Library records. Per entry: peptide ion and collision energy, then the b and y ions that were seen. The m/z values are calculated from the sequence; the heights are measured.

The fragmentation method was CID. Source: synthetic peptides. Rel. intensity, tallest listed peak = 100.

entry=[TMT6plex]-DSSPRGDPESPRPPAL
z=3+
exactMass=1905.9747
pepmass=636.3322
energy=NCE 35
#m/z|relative abundance|annotation
345.197|3.0|b1
386.711|2.0|b5^2
397.245|2.0|y4
472.735|100.0|b7^2
519.261|2.0|b3
585.783|3.0|b9^2
616.314|3.0|b4
650.398|1.0|y6
737.430|4.0|y7
738.384|3.0|y14^2
755.876|1.0|b12^2
781.900|4.0|y15^2
963.526|29.0|y9
$$$$

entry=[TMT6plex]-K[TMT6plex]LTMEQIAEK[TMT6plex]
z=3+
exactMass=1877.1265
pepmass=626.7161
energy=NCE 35
#m/z|relative abundance|annotation
294.218|3.0|b1^2
350.760|4.0|b2^2
376.276|16.0|y1
401.284|12.0|b3^2
466.804|10.0|b4^2
505.318|18.0|y2
531.325|40.0|b5^2
539.294|7.0|y7^2
576.355|51.0|y3
587.428|5.0|b1
595.354|100.0|b6^2
651.896|41.0|b7^2
687.415|24.0|b8^2
689.440|18.0|y4
700.512|1.0|b2
751.936|14.0|b9^2
801.560|3.0|b3
817.498|7.0|y5
932.600|2.0|b4
946.541|4.0|y6
1061.643|4.0|b5
1077.581|2.0|y7
1178.629|1.0|y8
1189.702|2.0|b6
$$$$

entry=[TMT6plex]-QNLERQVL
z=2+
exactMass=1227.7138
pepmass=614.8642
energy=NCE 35
#m/z|relative abundance|annotation
231.170|4.0|y2
358.229|19.0|b1
359.229|3.0|y3
379.232|2.0|y6^2
435.753|3.0|b5^2
436.253|77.0|y7^2
472.272|26.0|b2
499.783|100.0|b6^2
515.330|44.0|y4
549.317|62.0|b7^2
585.356|39.0|b3
644.373|10.0|y5
714.398|79.0|b4
757.457|10.0|y6
870.500|10.0|b5
871.500|34.0|y7
998.558|4.0|b6
$$$$

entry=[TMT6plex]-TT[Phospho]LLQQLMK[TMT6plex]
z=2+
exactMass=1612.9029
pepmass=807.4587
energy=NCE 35
#m/z|relative abundance|annotation
331.218|6.0|b1
374.733|1.0|y4^2
376.276|25.0|y1
507.316|21.0|y2
512.232|17.0|b2
551.846|2.0|y7^2
620.400|18.0|y3
625.316|8.0|b3
642.353|3.0|y8^2
738.400|31.0|b4
748.459|34.0|y4
866.459|15.0|b5
876.517|42.0|y5
989.602|44.0|y6
994.517|8.0|b6
1102.686|100.0|y7
1107.601|9.0|b7
1238.642|10.0|b8
1283.700|2.0|y8
$$$$

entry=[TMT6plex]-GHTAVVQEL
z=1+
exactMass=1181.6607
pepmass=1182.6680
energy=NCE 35
#m/z|relative abundance|annotation
424.251|9.0|b2
525.298|15.0|b3
596.335|48.0|b4
695.404|100.0|b5
794.472|88.0|b6
896.484|7.0|y8
922.531|67.0|b7
1051.573|99.0|b8
$$$$

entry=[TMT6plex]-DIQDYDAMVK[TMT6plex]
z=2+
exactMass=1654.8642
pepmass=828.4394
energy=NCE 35
#m/z|relative abundance|annotation
345.197|25.0|b1
376.276|28.0|y1
458.281|13.0|b2
475.344|21.0|y2
586.340|19.0|b3
606.385|13.0|y3
656.344|6.0|y9^2
677.422|94.0|y4
701.367|100.0|b4
792.449|17.0|y5
864.430|11.0|b5
955.512|74.0|y6
979.457|88.0|b6
1050.494|16.0|b7
1070.539|18.0|y7
1181.535|26.0|b8
1198.598|13.0|y8
1280.603|19.0|b9
1311.682|13.0|y9
$$$$

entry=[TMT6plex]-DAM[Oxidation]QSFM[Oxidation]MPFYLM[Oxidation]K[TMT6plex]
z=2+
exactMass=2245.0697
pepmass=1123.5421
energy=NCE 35
#m/z|relative abundance|annotation
345.197|21.2|b1
376.276|42.4|y1
416.234|6.1|b2
523.311|15.1|y2
563.270|9.1|b3
587.814|6.1|y7^2
636.395|12.1|y3
691.328|9.1|b4
734.866|9.1|y9^2
778.360|12.1|b5
799.459|18.2|y4
925.429|27.3|b6
946.527|6.1|y5
951.447|12.1|y13^2
1043.580|100.0|y6
1072.464|15.1|b7
1174.620|6.1|y7
1203.505|48.5|b8
1321.656|18.2|y8
1447.626|12.1|b10
1468.724|9.1|y9
1555.756|21.2|y10
1610.689|6.1|b11
1723.773|12.1|b12
1870.809|18.2|b13
1901.887|18.2|y13
$$$$

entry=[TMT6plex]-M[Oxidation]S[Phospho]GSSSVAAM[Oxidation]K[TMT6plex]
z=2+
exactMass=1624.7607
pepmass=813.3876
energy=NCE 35
#m/z|relative abundance|annotation
376.276|2.0|y1
382.731|2.0|y5^2
544.204|2.0|b2
594.348|2.0|y3
601.225|1.0|b3
665.385|3.0|y4
688.257|1.0|b4
764.454|100.0|y5
851.486|2.0|y6
938.518|2.0|y7
1032.427|1.0|b8
1082.571|6.0|y9
$$$$